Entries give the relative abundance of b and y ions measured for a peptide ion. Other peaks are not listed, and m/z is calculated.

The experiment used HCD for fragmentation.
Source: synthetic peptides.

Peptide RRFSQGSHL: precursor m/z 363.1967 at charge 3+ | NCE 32
[
132.10 24% <y1>
157.11 8% <b2^2+>
207.11 2% <y4^2+>
230.64 3% <b3^2+>
269.16 15% <y2>
274.16 7% <b4^2+>
313.21 2% <b2>
338.19 15% <b5^2+>
356.19 3% <y3>
366.70 47% <b6^2+>
410.21 100% <b7^2+>
413.21 7% <y4>
478.74 18% <b8^2+>
547.31 10% <b4>
628.30 2% <y6>
675.37 2% <b5>
732.39 15% <b6>
819.42 10% <b7>
]

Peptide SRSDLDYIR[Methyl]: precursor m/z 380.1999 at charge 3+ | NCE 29
[
189.13 25% <y1>
223.60 3% <b4^2+>
233.14 3% <y3^2+>
244.14 5% <b2>
302.22 38% <y2>
331.17 3% <b3>
446.20 100% <b4>
465.28 46% <y3>
559.28 22% <b5>
580.31 30% <y4>
674.31 22% <b6>
]

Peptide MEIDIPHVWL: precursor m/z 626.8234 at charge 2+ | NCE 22
[
132.10 2% <y1>
261.09 100% <b2>
318.18 12% <y2>
374.17 17% <b3>
417.25 3% <y3>
468.24 4% <b8^2+>
489.20 27% <b4>
496.78 14% <y8^2+>
554.31 3% <y4>
561.28 19% <b9^2+>
602.29 18% <b5>
651.36 64% <y5>
764.45 16% <y6>
836.40 3% <b7>
879.47 46% <y7>
935.47 15% <b8>
992.56 90% <y8>
1121.60 19% <y9>
]

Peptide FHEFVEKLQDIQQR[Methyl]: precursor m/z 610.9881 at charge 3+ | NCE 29
[
189.13 10% <y1>
285.13 71% <b2>
317.19 3% <y2>
401.21 2% <y6^2+>
414.18 19% <b3>
445.25 9% <y3>
457.76 2% <y7^2+>
515.77 3% <b8^2+>
521.80 8% <y8^2+>
558.34 17% <y4>
561.25 3% <b4>
579.80 3% <b9^2+>
586.33 13% <y9^2+>
635.86 12% <y10^2+>
637.31 2% <b10^2+>
660.31 7% <b5>
673.36 23% <y5>
709.39 34% <y11^2+>
773.91 100% <y12^2+>
789.36 9% <b6>
801.42 26% <y6>
842.44 3% <y13^2+>
914.51 17% <y7>
1042.60 8% <y8>
1171.64 3% <y9>
]

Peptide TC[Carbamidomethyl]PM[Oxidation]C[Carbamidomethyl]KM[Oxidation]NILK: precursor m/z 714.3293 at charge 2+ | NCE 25
[
147.11 5% <y1>
260.20 9% <y2>
262.09 24% <b2>
487.32 2% <y4>
506.17 1% <b4>
528.19 2% <b8^2+>
583.79 100% <y9^2+>
584.73 6% <b9^2+>
634.36 2% <y5>
641.28 6% <b10^2+>
663.81 8% <y10^2+>
666.20 1% <b5>
762.45 2% <y6>
922.48 3% <y7>
1166.57 28% <y9>
1168.46 4% <b9>
1281.55 2% <b10>
]